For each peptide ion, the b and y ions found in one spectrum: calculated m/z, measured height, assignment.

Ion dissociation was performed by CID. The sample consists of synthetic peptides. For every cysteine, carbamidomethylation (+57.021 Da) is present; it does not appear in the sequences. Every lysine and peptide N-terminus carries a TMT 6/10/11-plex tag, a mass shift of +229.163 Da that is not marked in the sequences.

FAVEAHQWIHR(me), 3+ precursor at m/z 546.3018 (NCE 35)
- 189.135/17 <y(1)+>
- 326.194/15 <y(2)+>
- 377.239/7 <b(1)+>
- 439.278/29 <y(3)+>
- 442.745/44 <b(6)++>
- 445.741/26 <y(6)++>
- 448.276/10 <b(2)+>
- 481.259/67 <y(7)++>
- 506.774/100 <b(7)++>
- 595.315/1 <y(9)++>
- 599.814/26 <b(8)++>
- 625.357/75 <y(4)+>
- 630.833/5 <y(10)++>
- 656.356/26 <b(9)++>
- 676.387/81 <b(4)+>
- 724.885/39 <b(10)++>
- 747.424/59 <b(5)+>
- 753.415/59 <y(5)+>
- 884.483/14 <b(6)+>
- 890.474/3 <y(6)+>

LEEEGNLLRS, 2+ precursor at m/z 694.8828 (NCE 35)
- 262.151/1 <y(2)+>
- 343.254/19 <b(1)+>
- 375.235/3 <y(3)+>
- 459.238/2 <y(8)++>
- 472.297/34 <b(2)+>
- 488.319/9 <y(4)+>
- 601.339/60 <b(3)+>
- 602.362/22 <y(5)+>
- 642.361/100 <b(9)++>
- 659.383/82 <y(6)+>
- 730.382/64 <b(4)+>
- 787.404/10 <b(5)+>
- 788.426/37 <y(7)+>
- 901.446/51 <b(6)+>
- 917.469/40 <y(8)+>
- 1014.531/45 <b(7)+>
- 1046.511/35 <y(9)+>
- 1127.615/19 <b(8)+>

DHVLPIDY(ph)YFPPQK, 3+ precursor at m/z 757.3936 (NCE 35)
- 301.197/8 <y(3)++>
- 345.197/1 <b(1)+>
- 349.724/89 <y(4)++>
- 376.276/23 <y(1)+>
- 423.258/8 <y(5)++>
- 482.256/1 <b(2)+>
- 504.334/6 <y(2)+>
- 510.290/6 <b(7)++>
- 581.324/3 <b(3)+>
- 601.387/24 <y(3)+>
- 626.304/2 <y(7)++>
- 631.805/18 <b(8)++>
- 683.818/4 <y(8)++>
- 694.409/21 <b(4)+>
- 698.440/100 <y(4)+>
- 713.336/87 <b(9)++>
- 740.360/9 <y(9)++>
- 786.870/75 <b(10)++>
- 788.886/13 <y(10)++>
- 791.461/1 <b(5)+>
- 835.397/12 <b(11)++>
- 845.508/14 <y(5)+>
- 894.962/1 <y(12)++>
- 904.545/5 <b(6)+>
- 947.953/3 <b(13)++>
- 1008.572/2 <y(6)+>
- 1019.572/2 <b(7)+>
- 1251.601/1 <y(7)+>
- 1425.665/4 <b(9)+>
- 1572.734/22 <b(10)+>

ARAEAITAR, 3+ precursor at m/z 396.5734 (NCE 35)
- 174.106/2 <y(3)++>
- 175.119/54 <y(1)+>
- 229.158/40 <b(2)++>
- 230.648/13 <y(4)++>
- 246.156/13 <y(2)+>
- 264.676/10 <b(3)++>
- 266.166/3 <y(5)++>
- 301.207/10 <b(1)+>
- 329.198/91 <b(4)++>
- 330.687/11 <y(6)++>
- 347.204/80 <y(3)+>
- 364.716/35 <b(5)++>
- 366.206/12 <y(7)++>
- 421.258/35 <b(6)++>
- 444.257/7 <y(8)++>
- 457.308/19 <b(2)+>
- 460.288/52 <y(4)+>
- 471.782/100 <b(7)++>
- 507.301/84 <b(8)++>
- 528.346/5 <b(3)+>
- 531.325/73 <y(5)+>
- 657.388/2 <b(4)+>
- 660.367/8 <y(6)+>
- 728.425/2 <b(5)+>
- 731.405/10 <y(7)+>
- 841.509/3 <b(6)+>
- 942.557/2 <b(7)+>

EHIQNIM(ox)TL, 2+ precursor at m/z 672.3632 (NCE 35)
- 359.213/2 <b(1)+>
- 369.211/2 <b(4)++>
- 380.185/8 <y(3)+>
- 426.232/19 <b(5)++>
- 482.774/40 <b(6)++>
- 493.269/2 <y(4)+>
- 496.272/6 <b(2)+>
- 556.292/100 <b(7)++>
- 606.816/23 <b(8)++>
- 607.312/18 <y(5)+>
- 609.356/16 <b(3)+>
- 735.371/4 <y(6)+>
- 737.414/17 <b(4)+>
- 848.455/2 <y(7)+>
- 851.457/12 <b(5)+>
- 964.541/38 <b(6)+>
- 1111.577/2 <b(7)+>